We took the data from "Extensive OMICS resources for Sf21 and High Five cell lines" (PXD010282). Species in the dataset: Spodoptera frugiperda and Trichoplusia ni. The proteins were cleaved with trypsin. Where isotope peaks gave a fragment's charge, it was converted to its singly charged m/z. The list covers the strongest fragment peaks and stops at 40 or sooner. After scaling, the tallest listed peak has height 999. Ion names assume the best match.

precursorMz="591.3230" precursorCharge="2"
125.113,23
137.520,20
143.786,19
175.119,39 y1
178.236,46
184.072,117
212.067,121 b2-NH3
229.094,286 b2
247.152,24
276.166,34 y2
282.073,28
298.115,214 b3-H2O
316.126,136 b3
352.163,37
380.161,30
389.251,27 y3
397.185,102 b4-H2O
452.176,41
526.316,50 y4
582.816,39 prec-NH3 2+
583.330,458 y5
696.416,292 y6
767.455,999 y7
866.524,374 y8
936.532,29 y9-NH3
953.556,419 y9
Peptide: NNSVALGHLTR (high)
Theoretical neutral mass: 1180.6313 Da
Error: +0.2 ppm
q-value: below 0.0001
Protein match: Protein purity of essence (LOC113494523, A0A7E5VK81)
Residues: 4678-4688
Measured neutral mass: 1180.631 Da